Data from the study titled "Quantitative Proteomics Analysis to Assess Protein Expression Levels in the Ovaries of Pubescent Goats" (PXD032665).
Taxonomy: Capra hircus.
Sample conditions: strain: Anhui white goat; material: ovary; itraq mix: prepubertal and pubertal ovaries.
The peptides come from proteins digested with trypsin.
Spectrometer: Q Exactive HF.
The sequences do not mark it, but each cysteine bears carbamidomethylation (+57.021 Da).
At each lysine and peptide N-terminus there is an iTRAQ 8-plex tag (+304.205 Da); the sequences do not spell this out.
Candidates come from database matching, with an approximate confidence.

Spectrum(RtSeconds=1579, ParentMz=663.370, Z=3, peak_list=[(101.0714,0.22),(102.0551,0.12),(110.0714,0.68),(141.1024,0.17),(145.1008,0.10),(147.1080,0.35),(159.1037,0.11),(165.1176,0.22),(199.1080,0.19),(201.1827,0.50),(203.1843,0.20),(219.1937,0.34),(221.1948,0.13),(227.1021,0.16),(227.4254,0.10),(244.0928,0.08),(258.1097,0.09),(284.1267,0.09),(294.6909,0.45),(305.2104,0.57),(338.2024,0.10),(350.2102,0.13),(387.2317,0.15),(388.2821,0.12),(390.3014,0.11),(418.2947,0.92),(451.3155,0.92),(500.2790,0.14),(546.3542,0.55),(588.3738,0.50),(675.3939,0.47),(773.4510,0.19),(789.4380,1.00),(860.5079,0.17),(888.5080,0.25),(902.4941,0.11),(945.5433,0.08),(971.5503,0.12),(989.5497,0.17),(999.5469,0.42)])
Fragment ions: 451.3155 is y1+, 588.3738 is y2+, 294.6909 is y2++, 773.4510 is y4+, 387.2317 is y4++, 902.4941 is y5+, 999.5469 is y6+, 500.2790 is y6++, 418.2947 is b1+, 546.3542 is b2+, 675.3939 is b3+, 789.4380 is b4+, 888.5080 is b5+, 989.5497 is b6+, 350.2102 is y3-NH3++, 971.5503 is b6-H2O+, 390.3014 is a1+, 860.5079 is a5+, 199.1080 is int(TP), 227.1021 is int(PE), 244.0928 is int(EN), 101.0714 is immonium Q, 102.0551 is immonium E, 110.0714 is immonium H, 305.2104 is whole tag
Possible sequences:
1. LQENVTPEGQHK, 0.99
Elemental formula: C72[13C]14H142N24[15N]2O27 | Calculated mass: 1987.0948 Da | Intensity explained: 77% | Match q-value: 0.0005 | Protein: Serpin domain-containing protein (LOC102186111, A0A452ELS1) | Position in protein: 26-37 | Measured neutral mass: 1987.088 Da | Order taken from the database: G9-Q10